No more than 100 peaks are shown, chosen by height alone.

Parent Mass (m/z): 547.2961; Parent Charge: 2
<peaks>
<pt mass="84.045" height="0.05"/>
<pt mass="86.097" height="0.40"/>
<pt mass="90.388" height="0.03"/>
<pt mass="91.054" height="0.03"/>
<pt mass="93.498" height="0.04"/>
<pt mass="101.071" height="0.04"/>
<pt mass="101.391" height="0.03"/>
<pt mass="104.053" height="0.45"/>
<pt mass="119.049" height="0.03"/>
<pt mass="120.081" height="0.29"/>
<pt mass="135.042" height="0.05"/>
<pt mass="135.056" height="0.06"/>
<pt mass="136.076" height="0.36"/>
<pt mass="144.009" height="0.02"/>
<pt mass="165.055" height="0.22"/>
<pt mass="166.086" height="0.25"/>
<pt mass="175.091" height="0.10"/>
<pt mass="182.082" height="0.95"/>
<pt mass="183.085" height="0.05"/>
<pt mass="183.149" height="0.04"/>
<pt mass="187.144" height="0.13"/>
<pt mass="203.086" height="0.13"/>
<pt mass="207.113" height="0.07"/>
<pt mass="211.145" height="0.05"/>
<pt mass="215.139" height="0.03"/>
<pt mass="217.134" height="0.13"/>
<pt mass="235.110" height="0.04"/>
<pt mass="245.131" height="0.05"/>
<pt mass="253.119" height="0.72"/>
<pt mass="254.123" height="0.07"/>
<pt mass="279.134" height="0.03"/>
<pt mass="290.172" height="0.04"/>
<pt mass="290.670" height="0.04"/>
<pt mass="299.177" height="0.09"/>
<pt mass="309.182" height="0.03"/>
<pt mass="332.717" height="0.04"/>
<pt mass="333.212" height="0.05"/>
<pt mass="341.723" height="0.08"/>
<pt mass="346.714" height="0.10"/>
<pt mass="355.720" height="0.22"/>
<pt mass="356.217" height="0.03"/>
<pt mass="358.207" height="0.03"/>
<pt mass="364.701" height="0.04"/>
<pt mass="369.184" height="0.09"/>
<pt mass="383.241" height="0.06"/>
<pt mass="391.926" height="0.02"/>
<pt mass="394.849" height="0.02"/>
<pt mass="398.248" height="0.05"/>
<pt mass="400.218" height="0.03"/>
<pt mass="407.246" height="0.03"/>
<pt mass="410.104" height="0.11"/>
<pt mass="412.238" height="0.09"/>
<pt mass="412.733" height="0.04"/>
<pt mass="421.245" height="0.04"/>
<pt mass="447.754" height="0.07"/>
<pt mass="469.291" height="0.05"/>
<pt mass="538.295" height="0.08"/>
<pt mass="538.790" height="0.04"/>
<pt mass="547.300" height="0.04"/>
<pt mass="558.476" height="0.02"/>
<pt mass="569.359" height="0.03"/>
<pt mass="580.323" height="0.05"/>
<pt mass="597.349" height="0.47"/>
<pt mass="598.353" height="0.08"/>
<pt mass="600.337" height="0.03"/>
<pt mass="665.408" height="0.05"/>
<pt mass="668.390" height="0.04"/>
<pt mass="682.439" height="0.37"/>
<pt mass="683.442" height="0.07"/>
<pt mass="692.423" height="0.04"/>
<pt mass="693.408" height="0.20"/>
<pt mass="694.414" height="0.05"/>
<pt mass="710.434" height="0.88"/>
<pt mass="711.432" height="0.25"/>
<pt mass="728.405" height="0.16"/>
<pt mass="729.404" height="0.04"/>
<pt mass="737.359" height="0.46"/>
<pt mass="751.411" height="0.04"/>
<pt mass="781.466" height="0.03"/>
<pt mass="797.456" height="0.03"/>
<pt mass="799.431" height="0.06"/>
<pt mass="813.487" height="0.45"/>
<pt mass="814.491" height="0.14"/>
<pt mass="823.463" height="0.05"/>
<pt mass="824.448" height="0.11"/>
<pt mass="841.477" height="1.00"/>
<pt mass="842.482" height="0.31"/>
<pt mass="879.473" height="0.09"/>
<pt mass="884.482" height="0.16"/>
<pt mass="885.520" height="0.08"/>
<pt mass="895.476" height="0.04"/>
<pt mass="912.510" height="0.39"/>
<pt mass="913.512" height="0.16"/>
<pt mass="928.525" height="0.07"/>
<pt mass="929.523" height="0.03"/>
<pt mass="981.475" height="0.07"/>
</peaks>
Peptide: QLRAQIMAY
ID confidence: 99%
Modifications: none | Chemical formula: C48H80N14O13S | Precursor mass error: +2.4 ppm | From protein: SWI/SNF-related matrix-associated actin-dependent regulator of chromatin subfamily A member 4 (SMARCA4, P51532) | Location: 179-187 | Taxon: Homo sapiens | Neutral mass: 1092.578 Da | Order not shown by the fragments: Q1-R3
What each peak is:
ion	m/z
immonium Q-NH3	84.05
immonium L/I	86.10
a1	101.07
immonium M	104.05
immonium Y	136.08
internal MA-CO	175.09
y1	182.08
y1 13C	183.09
internal MA	203.09
y2-H2O	235.11
internal IM	245.13
y2	253.12
y2 13C	254.12
b5-H2O(2+)	290.17
b5(2+)	299.18
b6-H2O(2+)	346.71
b6(2+)	355.72
b3	398.25
b7-H2O(2+)	412.24
b7(2+)	421.25
b8-H2O(2+)	447.75
b4	469.29
parent-H2O(2+)	538.30
parent(2+)	547.30
b5-NH3	580.32
b5	597.35
b5 13C	598.35
a6	682.44
a6 13C	683.44
b6-H2O	692.42
b6-NH3	693.41
b6-NH3 13C	694.41
b6	710.43
b6 13C	711.43
b7-H2O	823.46
b7-NH3	824.45
b7	841.48
b7 13C	842.48
b8-NH3	895.48
b8	912.51
b8 13C	913.51

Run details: Sampled organism(s): Homo sapiens. Sample details: strain: 721.221 B-lymphoblastoid cell line (monoallelic HLA); material: cells; genotype: HLA-B*15:02; treatment: no drug; extract: HLA class I-bound peptides (W6/32 immunoprecipitation, acid elution). The peptides under study were measured in the absence of a protease digestion step. Run on Orbitrap Fusion, fragmented with HCD.